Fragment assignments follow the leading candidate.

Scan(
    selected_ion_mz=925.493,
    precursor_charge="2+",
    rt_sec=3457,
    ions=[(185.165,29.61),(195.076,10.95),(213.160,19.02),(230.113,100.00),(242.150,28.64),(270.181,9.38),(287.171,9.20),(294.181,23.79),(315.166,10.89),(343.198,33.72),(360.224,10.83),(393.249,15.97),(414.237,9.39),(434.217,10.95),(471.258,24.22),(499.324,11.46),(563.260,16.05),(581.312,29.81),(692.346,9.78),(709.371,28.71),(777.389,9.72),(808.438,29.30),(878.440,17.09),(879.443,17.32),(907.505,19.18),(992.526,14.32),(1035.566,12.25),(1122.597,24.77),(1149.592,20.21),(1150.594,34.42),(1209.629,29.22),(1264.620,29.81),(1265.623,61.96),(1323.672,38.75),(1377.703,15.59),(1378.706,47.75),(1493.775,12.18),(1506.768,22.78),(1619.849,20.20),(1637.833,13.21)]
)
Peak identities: 185.17 is a(2) | 213.16 is b(2) | 270.18 is b(3) | 294.18 is y(2) | 315.17 is int. LNS | 393.25 is y(3) | 414.24 is b(5) | 581.31 is y(5) | 692.35 is y(6)-NH3 | 709.37 is y(6) | 808.44 is y(7) | 907.51 is y(8) | 1035.57 is y(9) | 1122.60 is y(10) | 1209.63 is y(11) | 1323.67 is y(12) | 1493.78 is y(14) | 1637.83 is y(16)
Sequence: VLGSGLNSSQVVQGMVFK (99%)
Chemical formula: C81H136N22O25S
Monoisotopic mass: 1848.9768 Da
Explained intensity: 39%
Protein's organism: Psylliodes chrysocephalus
Observed mass: 1848.971 Da

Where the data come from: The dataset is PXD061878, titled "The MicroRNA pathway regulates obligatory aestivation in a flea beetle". The analysed material came from Psylliodes chrysocephalus. Sample details: material: whole body, adult females (pool of 4). Digestion: trypsin. Instrument and fragmentation method: Q Exactive, HCD.